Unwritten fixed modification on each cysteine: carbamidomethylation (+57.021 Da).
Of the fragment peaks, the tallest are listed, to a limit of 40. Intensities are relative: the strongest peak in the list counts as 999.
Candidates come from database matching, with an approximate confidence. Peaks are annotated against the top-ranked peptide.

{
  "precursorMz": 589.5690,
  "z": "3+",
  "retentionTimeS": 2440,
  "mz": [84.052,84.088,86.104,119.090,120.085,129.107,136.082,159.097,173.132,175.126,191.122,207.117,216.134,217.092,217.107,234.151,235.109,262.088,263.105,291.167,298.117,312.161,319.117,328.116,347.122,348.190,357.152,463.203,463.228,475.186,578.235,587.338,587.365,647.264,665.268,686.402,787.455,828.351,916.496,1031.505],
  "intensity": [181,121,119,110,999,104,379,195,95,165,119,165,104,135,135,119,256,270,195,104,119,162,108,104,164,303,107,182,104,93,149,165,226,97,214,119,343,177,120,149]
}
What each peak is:
* 234.151 = y2 +SK
* 291.167 = y3 +G
* 348.190 = y4 +G
* 463.203 = y5 +D
* 578.235 = y6 +D
* 665.268 = y7 +S
* 828.351 = y8 +Y
* 262.088 = b2 +TC
* 216.134 = y2-H2O
* 647.264 = y7-H2O
Assignment: TCWQSFEYSDDGGSK, firm, 99%
Elemental formula: C75H103N19O29S | Error: -2.2 ppm | Matched intensity: 24% | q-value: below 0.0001 | Source protein: Flavin-dependent thymidylate synthase (thyX, A0A7K1NZK2)

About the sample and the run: Experimental condition: organism: Helicobacter pylori. The proteins had been digested by trypsin.